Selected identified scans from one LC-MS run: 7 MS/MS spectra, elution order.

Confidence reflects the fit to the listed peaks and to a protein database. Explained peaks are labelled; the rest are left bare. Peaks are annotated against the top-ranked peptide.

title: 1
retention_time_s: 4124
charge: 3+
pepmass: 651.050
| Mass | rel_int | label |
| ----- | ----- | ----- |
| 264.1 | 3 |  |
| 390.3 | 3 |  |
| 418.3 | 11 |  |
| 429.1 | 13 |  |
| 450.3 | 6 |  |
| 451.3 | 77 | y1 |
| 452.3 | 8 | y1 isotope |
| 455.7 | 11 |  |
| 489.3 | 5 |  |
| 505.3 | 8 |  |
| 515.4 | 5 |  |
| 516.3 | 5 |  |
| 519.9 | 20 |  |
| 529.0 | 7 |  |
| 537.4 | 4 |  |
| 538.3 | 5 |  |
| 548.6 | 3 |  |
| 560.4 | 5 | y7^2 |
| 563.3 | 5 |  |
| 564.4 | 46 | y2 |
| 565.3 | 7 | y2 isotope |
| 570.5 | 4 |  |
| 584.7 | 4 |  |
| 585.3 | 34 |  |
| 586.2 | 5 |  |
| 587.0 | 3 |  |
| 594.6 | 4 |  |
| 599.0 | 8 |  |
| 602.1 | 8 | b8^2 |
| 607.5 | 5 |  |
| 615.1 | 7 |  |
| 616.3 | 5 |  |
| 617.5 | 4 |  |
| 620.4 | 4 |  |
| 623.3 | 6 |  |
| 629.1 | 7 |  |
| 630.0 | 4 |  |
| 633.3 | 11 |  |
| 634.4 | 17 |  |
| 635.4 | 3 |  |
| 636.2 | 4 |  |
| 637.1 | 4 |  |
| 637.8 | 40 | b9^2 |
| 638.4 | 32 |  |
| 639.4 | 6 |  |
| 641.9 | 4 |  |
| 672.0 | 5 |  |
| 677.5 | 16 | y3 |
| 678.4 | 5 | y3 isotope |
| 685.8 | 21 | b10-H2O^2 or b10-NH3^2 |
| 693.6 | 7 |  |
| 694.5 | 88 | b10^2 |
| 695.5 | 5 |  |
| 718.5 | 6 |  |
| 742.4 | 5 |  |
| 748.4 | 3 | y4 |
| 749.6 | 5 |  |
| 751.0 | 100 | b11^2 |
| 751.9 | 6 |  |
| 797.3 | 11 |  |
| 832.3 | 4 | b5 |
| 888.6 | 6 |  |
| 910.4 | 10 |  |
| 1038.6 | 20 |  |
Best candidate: (+304.21)-VADLEQENALLK(+304.21), 90%
Monoisotopic mass: 1950.1283 Da

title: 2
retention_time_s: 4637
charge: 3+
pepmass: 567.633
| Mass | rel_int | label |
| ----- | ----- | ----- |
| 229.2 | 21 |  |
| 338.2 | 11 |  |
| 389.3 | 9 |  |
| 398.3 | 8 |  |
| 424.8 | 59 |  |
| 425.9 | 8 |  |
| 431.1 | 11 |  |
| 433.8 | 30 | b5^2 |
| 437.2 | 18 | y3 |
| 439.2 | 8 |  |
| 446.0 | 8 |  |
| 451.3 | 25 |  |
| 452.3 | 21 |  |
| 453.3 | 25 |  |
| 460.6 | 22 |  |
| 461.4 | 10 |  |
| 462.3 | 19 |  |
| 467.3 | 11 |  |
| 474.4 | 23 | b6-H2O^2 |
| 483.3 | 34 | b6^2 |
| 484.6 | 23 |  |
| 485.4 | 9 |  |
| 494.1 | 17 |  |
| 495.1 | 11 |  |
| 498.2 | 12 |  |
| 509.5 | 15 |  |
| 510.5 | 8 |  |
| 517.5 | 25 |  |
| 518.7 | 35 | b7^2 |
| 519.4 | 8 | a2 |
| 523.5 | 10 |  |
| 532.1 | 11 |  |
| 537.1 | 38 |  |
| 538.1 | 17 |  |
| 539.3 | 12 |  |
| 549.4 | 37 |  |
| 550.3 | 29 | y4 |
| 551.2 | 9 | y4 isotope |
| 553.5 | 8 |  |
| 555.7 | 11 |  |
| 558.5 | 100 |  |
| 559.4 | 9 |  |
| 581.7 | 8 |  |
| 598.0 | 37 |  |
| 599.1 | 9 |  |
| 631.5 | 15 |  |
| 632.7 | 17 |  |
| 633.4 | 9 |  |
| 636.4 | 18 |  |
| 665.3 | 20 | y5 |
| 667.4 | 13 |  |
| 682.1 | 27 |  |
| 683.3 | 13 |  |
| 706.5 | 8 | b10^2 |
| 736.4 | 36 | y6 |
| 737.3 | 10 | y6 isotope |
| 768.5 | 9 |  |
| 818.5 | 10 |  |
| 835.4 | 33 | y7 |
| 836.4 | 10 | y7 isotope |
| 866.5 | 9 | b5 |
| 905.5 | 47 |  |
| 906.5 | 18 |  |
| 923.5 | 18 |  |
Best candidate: (+304.21)-LEM(+15.99)TAVADIFDR, 90%
Monoisotopic mass: 1699.8776 Da

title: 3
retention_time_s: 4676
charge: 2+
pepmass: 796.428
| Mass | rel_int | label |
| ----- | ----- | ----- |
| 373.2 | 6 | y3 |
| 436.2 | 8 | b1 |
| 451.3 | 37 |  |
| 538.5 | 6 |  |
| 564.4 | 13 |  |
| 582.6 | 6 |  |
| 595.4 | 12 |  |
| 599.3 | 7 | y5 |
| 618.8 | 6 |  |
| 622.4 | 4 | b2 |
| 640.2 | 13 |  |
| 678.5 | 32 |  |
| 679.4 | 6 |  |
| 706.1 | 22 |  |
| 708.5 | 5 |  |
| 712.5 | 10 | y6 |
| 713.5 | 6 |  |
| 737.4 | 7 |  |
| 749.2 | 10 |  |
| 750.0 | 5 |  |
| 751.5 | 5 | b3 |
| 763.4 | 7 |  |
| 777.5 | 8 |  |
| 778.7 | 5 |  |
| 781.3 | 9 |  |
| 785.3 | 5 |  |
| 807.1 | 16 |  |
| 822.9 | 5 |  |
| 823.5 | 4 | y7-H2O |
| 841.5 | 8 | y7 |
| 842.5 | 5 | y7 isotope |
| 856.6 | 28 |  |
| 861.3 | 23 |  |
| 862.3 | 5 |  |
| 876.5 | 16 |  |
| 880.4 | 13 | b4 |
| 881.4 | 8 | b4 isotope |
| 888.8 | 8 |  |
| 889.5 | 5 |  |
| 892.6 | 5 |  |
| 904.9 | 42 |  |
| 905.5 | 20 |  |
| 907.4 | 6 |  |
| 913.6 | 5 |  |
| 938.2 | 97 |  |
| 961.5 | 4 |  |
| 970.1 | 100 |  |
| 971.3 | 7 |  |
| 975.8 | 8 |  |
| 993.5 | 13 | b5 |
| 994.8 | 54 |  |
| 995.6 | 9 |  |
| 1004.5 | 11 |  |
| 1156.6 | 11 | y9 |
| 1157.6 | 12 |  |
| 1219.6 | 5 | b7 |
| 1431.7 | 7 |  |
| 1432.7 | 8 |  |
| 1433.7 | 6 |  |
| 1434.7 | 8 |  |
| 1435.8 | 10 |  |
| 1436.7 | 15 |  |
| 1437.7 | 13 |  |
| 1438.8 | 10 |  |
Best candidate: (+304.21)-MWEELPEVVR, 99%
Monoisotopic mass: 1590.8401 Da

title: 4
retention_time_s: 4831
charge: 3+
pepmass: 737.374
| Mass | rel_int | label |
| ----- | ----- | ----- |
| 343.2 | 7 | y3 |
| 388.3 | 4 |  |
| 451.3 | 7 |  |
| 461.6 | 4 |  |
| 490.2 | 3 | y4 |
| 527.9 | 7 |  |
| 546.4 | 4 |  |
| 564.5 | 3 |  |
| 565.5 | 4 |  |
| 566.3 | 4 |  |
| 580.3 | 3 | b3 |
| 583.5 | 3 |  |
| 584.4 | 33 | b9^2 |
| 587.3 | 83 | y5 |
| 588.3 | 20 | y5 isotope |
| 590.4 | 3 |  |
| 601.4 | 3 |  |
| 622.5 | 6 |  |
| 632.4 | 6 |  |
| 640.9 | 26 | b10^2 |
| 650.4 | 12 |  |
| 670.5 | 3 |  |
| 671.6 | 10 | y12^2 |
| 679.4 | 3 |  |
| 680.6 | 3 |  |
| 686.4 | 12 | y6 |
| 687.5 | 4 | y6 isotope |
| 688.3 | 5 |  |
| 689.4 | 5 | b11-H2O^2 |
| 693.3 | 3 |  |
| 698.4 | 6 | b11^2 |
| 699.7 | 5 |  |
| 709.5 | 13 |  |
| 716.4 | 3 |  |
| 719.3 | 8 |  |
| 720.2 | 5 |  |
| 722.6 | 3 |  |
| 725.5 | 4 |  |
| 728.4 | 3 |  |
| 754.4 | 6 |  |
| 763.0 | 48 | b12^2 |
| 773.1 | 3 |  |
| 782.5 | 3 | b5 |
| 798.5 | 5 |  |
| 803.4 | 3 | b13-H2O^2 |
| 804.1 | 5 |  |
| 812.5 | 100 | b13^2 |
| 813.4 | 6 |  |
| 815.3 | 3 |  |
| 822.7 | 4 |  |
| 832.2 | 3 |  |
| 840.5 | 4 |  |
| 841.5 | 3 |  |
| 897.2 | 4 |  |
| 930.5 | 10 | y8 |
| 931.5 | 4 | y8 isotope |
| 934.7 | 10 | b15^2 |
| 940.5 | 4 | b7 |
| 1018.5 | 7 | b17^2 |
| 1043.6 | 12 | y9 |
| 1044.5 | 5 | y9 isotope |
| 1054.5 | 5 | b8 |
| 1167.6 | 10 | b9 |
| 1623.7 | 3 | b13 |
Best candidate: (+304.21)-GSMSDSANILDEVPFPAR, 99%
Monoisotopic mass: 2209.1010 Da

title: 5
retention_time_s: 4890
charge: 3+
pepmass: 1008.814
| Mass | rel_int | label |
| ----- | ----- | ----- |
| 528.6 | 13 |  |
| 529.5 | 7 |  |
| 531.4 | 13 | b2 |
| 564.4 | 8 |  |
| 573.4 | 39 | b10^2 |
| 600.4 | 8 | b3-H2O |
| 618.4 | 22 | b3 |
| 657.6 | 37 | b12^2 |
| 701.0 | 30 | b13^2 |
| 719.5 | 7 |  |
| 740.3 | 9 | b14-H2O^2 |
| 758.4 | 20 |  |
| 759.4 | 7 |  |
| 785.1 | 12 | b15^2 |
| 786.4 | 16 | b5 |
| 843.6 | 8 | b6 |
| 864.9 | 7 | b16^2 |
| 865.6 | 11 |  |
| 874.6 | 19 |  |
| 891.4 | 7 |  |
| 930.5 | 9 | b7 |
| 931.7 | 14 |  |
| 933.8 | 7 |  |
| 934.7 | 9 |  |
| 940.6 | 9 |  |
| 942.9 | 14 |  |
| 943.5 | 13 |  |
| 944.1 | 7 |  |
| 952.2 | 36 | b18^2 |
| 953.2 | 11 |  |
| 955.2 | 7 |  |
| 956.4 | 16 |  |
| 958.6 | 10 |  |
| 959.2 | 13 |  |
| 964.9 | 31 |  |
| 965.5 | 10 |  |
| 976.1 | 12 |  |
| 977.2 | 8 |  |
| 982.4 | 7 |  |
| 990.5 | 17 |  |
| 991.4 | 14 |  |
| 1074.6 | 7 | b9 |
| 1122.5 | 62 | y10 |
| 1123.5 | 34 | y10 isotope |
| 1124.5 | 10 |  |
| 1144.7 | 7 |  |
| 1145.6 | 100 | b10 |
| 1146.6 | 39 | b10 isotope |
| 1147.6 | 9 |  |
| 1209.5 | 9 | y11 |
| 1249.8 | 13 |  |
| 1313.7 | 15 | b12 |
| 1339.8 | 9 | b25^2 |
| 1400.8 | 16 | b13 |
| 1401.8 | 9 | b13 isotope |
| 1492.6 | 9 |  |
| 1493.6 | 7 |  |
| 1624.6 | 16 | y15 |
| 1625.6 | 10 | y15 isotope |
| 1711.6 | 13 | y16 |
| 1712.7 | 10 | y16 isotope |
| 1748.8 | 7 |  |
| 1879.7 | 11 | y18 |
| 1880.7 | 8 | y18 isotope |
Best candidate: (+304.21)-LLSPAGSSGAPASPAC(+57.02)SSPPSSEFMDVN, 90%
Monoisotopic mass: 3023.4177 Da

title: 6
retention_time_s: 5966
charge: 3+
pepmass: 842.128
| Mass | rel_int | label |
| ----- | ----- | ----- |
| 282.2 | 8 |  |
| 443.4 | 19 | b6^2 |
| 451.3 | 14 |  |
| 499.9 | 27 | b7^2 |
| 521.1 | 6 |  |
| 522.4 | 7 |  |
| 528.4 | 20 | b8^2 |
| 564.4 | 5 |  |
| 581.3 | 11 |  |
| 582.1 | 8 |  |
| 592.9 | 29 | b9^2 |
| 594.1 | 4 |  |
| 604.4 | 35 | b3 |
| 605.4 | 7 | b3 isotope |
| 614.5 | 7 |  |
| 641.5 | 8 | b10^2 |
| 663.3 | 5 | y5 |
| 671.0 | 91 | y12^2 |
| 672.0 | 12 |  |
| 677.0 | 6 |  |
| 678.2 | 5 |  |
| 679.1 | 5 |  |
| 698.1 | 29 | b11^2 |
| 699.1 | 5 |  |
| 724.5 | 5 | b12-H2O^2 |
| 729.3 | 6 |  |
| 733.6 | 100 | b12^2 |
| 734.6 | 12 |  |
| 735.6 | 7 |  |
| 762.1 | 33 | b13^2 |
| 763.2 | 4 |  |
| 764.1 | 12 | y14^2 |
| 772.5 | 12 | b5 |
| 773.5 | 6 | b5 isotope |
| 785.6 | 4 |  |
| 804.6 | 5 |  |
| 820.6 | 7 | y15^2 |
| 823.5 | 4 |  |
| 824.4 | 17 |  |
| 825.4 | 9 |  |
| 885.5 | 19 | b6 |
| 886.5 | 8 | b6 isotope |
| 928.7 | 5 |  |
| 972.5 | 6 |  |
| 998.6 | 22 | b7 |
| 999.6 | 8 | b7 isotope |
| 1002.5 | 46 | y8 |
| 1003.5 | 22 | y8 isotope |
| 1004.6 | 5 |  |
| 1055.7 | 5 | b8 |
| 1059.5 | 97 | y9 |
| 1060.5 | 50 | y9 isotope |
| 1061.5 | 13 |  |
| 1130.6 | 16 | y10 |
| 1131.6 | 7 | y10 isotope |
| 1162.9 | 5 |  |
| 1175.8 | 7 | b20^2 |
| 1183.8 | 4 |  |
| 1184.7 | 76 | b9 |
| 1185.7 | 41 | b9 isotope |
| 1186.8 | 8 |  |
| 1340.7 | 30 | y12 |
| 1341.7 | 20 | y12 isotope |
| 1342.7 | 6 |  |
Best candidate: (+304.21)-EAVPALLGEPLAGPELDEMLR, 99%
Monoisotopic mass: 2523.3579 Da

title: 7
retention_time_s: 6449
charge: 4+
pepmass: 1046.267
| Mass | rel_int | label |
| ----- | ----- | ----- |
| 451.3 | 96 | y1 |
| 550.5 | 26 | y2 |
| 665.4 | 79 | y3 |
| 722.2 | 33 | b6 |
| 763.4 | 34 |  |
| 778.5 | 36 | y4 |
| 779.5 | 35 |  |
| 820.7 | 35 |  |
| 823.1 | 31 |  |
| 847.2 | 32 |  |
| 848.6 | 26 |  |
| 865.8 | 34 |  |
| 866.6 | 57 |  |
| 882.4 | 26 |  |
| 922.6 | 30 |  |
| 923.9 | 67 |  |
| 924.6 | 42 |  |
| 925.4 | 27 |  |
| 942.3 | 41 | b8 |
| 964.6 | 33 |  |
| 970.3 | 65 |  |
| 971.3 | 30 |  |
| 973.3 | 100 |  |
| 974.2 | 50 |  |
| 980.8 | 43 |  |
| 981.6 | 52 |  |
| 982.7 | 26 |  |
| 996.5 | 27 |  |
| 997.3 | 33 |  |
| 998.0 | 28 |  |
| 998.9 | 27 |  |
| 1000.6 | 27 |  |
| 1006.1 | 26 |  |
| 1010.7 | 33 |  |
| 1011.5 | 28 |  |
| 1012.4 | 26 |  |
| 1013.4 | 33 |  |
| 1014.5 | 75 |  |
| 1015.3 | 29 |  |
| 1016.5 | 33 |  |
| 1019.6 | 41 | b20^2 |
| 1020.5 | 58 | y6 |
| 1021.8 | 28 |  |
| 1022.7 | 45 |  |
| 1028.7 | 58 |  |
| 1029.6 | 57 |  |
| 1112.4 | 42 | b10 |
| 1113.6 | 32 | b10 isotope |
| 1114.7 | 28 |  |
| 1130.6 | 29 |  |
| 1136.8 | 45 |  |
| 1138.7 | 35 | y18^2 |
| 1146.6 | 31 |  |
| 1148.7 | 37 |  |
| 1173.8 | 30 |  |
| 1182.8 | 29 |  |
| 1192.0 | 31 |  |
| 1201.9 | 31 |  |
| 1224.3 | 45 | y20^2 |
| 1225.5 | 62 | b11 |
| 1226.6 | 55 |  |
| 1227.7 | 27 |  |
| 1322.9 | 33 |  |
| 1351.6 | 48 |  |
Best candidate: (+42.01)-M(+15.99)DTC(+57.02)GVGYVALGEAGPVGNMTVVDSPGQEVLNQLDVK(+304.21), 85%
Monoisotopic mass: 4181.0291 Da

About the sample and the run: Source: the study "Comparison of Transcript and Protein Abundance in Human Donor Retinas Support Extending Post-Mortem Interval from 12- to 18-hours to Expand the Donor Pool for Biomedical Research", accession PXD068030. The sample was prepared from Homo sapiens. Conditions of this sample: material: retina (macular punch inferior to fovea); mixed in multiplex: post-mortem interval 12 h and 18 h, 7 donors; fraction: high pH fraction 22% acetonitrile. Proteolysis: trypsin. How were the spectra acquired? On Orbitrap Eclipse, using CID. Fragment m/z values are accurate only to about 0.5.